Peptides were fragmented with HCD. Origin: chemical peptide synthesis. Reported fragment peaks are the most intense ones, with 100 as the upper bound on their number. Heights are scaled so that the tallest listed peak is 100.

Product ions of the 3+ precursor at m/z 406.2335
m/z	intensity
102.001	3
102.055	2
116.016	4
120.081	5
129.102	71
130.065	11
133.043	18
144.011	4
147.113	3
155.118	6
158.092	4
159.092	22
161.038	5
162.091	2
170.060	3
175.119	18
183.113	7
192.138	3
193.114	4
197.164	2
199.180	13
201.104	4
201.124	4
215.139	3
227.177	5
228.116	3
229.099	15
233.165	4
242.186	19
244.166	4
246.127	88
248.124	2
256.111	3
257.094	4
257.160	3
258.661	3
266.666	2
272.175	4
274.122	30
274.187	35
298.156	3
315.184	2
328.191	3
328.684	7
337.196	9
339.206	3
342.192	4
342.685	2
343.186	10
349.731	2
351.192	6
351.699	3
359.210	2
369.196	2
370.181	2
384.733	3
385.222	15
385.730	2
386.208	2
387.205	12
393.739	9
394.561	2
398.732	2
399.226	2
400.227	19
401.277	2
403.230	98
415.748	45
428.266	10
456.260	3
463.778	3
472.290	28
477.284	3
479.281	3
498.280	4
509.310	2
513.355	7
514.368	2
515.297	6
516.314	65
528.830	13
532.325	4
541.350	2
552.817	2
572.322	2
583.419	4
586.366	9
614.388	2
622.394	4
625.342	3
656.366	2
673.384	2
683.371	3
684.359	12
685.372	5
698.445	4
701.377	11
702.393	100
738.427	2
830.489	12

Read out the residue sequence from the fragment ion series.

Precursor at m/z 406.2335 and 3+, hence neutral mass 1215.679 Da.

The y series goes from the C-terminus, and its starting value is water plus a proton (19.018):
y1 175.119: +156.101 = R
y2 274.187: +99.068 = V
y3 403.230: +129.043 = E
y4 516.314: +113.084 = L/I
y5 702.393: +186.079 = W
y6 830.489: +128.096 = K
Going from the last y ion to the whole peptide (MH+): 386.20 = a stretch that the mass alone does not identify

The b ladder begins at 1.007 (a proton) and is read from the N-terminus:
b2 274.122: +273.115 = maybe C(+57.02) + L/I, or S + W; order not shown
b3 387.205: +113.083 = L/I
b4 515.297: +128.092 = K
b5 701.377: +186.080 = W

Partial sequence: [273.115 Da]LKWLEVR. Read L as L or I.

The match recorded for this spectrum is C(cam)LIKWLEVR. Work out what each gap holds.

The gap of 273.115 is C(cam)L, calculated 273.115.
Total: 1215.680 Da calculated, 1215.679 Da from the precursor.

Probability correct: 99%
Labelled peaks: 102.055 is immonium E | 133.043 is a1 | 158.092 is y1-NH3 | 159.092 is immonium W | 175.119 is y1 | 193.114 is y3-H2O 2+ | 199.180 is int LI-CO | 227.177 is int LI | 242.186 is int IK | 246.127 is a2 | 256.111 is b2-H2O | 257.160 is y2-NH3 | 258.661 is y4 2+ | 274.122 is b2 | 274.187 is y2 | 315.184 is int KW | 342.192 is b5-H2O 2+ | 343.186 is y5-NH3 2+ | 351.192 is b5 2+ | 351.699 is y5 2+ | 359.210 is a3 | 369.196 is b3-H2O | 385.222 is y3-H2O | 387.205 is b3 | 398.732 is b6-H2O 2+ | 399.226 is b6-NH3 2+ | 400.227 is parent-H2O 3+ | 403.230 is y3 | 415.748 is y6 2+ | 428.266 is int IKW | 463.778 is y7-NH3 2+ | 472.290 is y7 2+ | 515.297 is b4 | 516.314 is y4 | 528.830 is y8 2+ | 541.350 is int LIKW | 673.384 is a5 | 683.371 is b5-H2O | 684.359 is b5-NH3 | 685.372 is y5-NH3 | 701.377 is b5 | 702.393 is y5 | 830.489 is y6